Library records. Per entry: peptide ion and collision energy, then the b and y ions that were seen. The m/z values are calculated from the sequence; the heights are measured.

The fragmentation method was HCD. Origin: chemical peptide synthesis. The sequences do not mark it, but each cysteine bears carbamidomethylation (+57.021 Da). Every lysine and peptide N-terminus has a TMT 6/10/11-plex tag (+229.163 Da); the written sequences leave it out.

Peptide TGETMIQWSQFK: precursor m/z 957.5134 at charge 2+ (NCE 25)
331.218	41	b1
376.276	95	y1
388.239	10	b2
517.282	69	b3
523.344	57	y2
618.330	28	b4
651.403	36	y3
738.435	91	y4
749.370	62	b5
862.454	100	b6
924.514	90	y5
990.513	97	b7
1052.573	81	y6
1165.657	38	y7
1176.592	47	b8
1263.624	16	b9
1296.697	22	y8
1391.683	24	b10
1397.745	33	y9
1538.751	33	b11
1583.809	19	y11

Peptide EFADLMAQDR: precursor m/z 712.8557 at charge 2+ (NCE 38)
175.119	100	y1
290.146	6	y2
359.213	44	b1
489.242	8	y4
506.281	16	b2
577.318	8	b3
620.282	9	y5
692.345	93	b4
733.366	57	y6
805.429	38	b5
848.393	7	y7
919.430	10	y8
936.470	24	b6
1007.507	8	b7
1066.499	17	y9
1250.592	9	b9

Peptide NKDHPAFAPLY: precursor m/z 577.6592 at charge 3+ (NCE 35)
182.081	13	y1
295.165	6	y2
392.218	13	y3
408.753	42	b3++
477.282	100	b4++
525.808	12	b5++
561.327	42	b6++
634.861	45	b7++
670.380	41	b8++
718.906	1	b9++
775.448	1	b10++
816.498	8	b3
953.557	4	b4

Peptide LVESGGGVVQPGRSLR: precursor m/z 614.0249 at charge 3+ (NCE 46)
175.119	100	y1
288.203	9	y2
343.209	16	y6++
343.254	79	b1
375.235	23	y3
407.238	2	y7++
442.323	60	b2
456.772	6	y8++
571.365	52	b3
588.358	3	y5
591.839	4	y12++
635.355	14	y13++
658.397	17	b4
685.410	15	y6
699.876	4	y14++
715.419	12	b5
733.420	3	b13++
749.410	8	y15++
772.440	35	b6
813.469	5	y7
829.462	100	b7
912.537	6	y8
928.530	21	b8
1027.599	5	b9
1269.702	2	y13

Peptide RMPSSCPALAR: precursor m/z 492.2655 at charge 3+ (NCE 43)
175.119	95	y1
193.639	45	b1++
215.642	2	y4++
246.156	15	y2
259.160	3	b2++
264.169	14	y5++
307.686	2	b3++
344.184	1	y6++
351.202	7	b4++
359.240	19	y3
386.271	10	b1
394.718	11	b5++
430.277	39	y4
474.733	72	b6++
479.742	2	y9++
517.312	3	b2
523.260	25	b7++
527.330	100	y5
558.778	40	b8++
615.320	5	b9++
650.839	4	b10++
687.361	11	y6
701.397	1	b4
774.393	11	y7
788.429	3	b5
861.425	7	y8
948.459	4	b6
958.477	12	y9
1089.518	5	y10
1116.549	3	b8

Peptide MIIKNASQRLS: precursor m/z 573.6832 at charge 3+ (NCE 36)
106.050	6	y1
219.134	10	y2
361.211	65	b1
375.235	10	y3
472.822	55	b4++
474.295	45	b2
503.294	10	y4
529.843	65	b5++
565.362	100	b6++
566.835	29	y8++
587.379	19	b3
590.326	19	y5
608.878	90	b7++
623.377	42	y9++
661.363	19	y6
672.907	71	b8++
679.919	84	y10++
775.406	29	y7

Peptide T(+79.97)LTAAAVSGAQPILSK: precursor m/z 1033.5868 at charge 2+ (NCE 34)
376.276	79	y1
411.184	26	b1
463.308	48	y2
524.268	10	b2
576.392	37	y3
696.353	8	b4
767.390	13	b5
786.529	100	y5
838.427	18	b6
914.587	11	y6
937.496	16	b7
985.624	10	y7
1042.646	21	y8
1129.678	41	y9
1152.586	6	b10
1228.746	20	y10
1280.645	10	b11
1299.783	16	y11
1370.820	14	y12
1441.858	7	y13
1542.905	9	y14
1655.989	7	y15

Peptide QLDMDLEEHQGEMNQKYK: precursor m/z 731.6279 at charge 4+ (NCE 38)
358.229	16	b1
376.276	20	y1
448.802	6	y3++
471.313	7	b2
512.831	7	y4++
539.339	13	y2
569.853	10	y5++
574.312	25	y10+++
586.340	33	b3
617.326	5	y11+++
635.373	15	y6++
670.821	14	b9++
698.035	7	y13+++
699.894	13	y7++
717.380	10	b4
728.405	100	y8++
734.851	7	b10++
736.377	3	y14+++
763.361	3	b11++
780.057	2	y15+++
792.434	55	y9++
818.400	2	y16+++
827.883	5	b12++
832.407	64	b5
856.094	2	y17+++
860.964	12	y10++
896.597	2	y3
925.485	6	y11++
945.491	17	b6
1046.548	5	y13++
1074.534	18	b7
1203.576	22	b8

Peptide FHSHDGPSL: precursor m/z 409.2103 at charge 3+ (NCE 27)
110.071	7	Imm-H
132.102	33	y1
219.134	6	y2
369.698	7	b4++
373.208	3	y4
377.239	4	b1
427.211	39	b5++
455.722	100	b6++
504.248	11	b7++
514.298	6	b2
547.764	30	b8++
601.330	7	b3
738.388	5	b4
853.415	5	b5

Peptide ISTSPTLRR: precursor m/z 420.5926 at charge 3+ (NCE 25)
175.119	100	y1
321.706	67	y5++
343.254	11	b1
365.222	11	y6++
415.746	11	y7++
430.286	11	b2
459.262	22	y8++
531.334	44	b3
543.329	89	b8++
545.352	11	y4
618.366	78	b4
642.405	22	y5

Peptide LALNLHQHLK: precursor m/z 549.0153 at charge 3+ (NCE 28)
313.713	24	y3++
343.254	9	b1
376.276	76	y1
377.742	7	y4++
414.291	11	b2
446.284	42	b6++
489.360	89	y2
502.814	5	y6++
510.314	50	b7++
527.375	16	b3
559.835	3	y7++
578.843	21	b8++
626.419	85	y3
635.385	9	b9++
641.418	71	b4
651.896	3	y9++
754.502	100	b5
891.561	30	b6
1019.620	14	b7